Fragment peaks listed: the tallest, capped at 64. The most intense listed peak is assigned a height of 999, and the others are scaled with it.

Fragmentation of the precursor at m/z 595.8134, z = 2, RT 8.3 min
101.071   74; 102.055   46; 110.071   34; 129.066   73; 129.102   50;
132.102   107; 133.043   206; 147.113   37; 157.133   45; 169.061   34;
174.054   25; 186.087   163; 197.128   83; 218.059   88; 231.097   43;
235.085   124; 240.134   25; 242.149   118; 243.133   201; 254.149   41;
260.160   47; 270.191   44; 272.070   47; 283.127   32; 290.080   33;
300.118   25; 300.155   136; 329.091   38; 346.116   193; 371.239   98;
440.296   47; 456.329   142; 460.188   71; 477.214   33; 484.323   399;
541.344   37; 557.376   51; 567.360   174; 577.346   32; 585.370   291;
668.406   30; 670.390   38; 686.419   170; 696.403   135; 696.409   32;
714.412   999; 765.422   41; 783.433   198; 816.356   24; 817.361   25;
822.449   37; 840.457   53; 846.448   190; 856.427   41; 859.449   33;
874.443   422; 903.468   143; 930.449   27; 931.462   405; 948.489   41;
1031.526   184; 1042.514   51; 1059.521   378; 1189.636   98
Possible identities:
1. RITITEC(cam)GQI (0.99)
Modified residues: carbamidomethylation on C7 | Molecular formula: C49H87N15O17S | Calculated monoisotopic mass: 1189.6125 Da | Precursor error: -0.2 ppm | Matched intensity: 79% | Backbone bonds with an ion: 8 of 9 | Observed mass: 1189.612 Da | Residues the ladder does not order: R1-I2
Peak identities:
- 132.102: y1
- 260.160: y2
- 477.214: y4
- 270.191: b2
- 371.239: b3
- 484.323: b4
- 585.370: b5
- 714.412: b6
- 874.443: b7
- 931.462: b8
- 1059.521: b9
- 242.149: y2-H2O
- 243.133: y2-NH3
- 300.155: y3-NH3
- 460.188: y4-NH3
- 567.360: b5-H2O
- 696.403: b6-H2O
- 856.427: b7-H2O
- 456.329: a4
- 557.376: a5
- 686.419: a6
- 846.448: a7
- 903.468: a8
- 1031.526: a9
- 186.087: internal-GQ
- 218.059: internal-C(cam)G
- 231.097: internal-TE
- 272.070: internal-EC(cam)-H2O
- 290.080: internal-EC(cam)
- 346.116: internal-C(cam)GQ
- 101.071: imm(Q)
- 102.055: imm(E)
- 133.043: imm(C(cam))

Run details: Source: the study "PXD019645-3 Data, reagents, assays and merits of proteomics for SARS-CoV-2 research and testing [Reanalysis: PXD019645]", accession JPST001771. Experimental condition: material: cells. Protease used: trypsin. Instrument used: Orbitrap Fusion Lumos.